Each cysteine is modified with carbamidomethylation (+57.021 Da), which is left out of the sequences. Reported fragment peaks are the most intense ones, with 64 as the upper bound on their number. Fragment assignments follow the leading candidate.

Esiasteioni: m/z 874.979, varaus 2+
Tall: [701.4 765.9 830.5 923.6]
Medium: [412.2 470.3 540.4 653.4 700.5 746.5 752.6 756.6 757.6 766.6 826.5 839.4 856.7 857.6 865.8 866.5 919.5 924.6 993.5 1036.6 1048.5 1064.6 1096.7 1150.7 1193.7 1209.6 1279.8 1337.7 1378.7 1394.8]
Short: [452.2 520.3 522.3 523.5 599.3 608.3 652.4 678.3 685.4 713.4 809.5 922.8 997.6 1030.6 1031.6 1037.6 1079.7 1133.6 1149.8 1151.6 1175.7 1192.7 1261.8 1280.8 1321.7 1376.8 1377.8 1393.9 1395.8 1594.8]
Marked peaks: 412.2 -> y4; 452.2 -> b4-18; 470.3 -> b4; 522.3 -> y5-18; 540.4 -> y5; 599.3 -> b5; 653.4 -> y6; 685.4 -> a6; 713.4 -> b6; 752.6 -> y7; 765.9 -> y14^2+; 809.5 -> b7-17; 826.5 -> b7; 830.5 -> y15-18^2+; 839.4 -> y15^2+; 923.6 -> y9; 924.6 -> y9 isotope; 997.6 -> b9; 1036.6 -> y10; 1037.6 -> y10 isotope; 1079.7 -> b10-17; 1096.7 -> b10; 1150.7 -> y11; 1151.6 -> y11 isotope; 1192.7 -> b11-17; 1209.6 -> b11; 1261.8 -> y12-18; 1279.8 -> y12; 1280.8 -> y12 isotope; 1337.7 -> b12; 1376.8 -> y13-18; 1377.8 -> y13-17; 1394.8 -> y13; 1395.8 -> y13 isotope; 1594.8 -> b15
Peptide: AFK[Label:13C(6)15N(2)]DENLGNVLQSGIK[Label:13C(6)15N(2)]
Estimated confidence: high
Also possible: none found
Explained intensity: 58% | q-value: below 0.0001 | Source protein: Penicillin binding protein 2 (pbpB, A0A0H3KCS5)

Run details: Source species: Staphylococcus aureus subsp. aureus str. Newman. Recorded for this sample: strain: Newman; material: cells; medium: chemically defined medium without methionine; treatment: methionine addition after methionine deprivation; dose: 10 mM methionine. Proteins were cut into peptides with trypsin. Fragment m/z values are accurate only to about 0.5.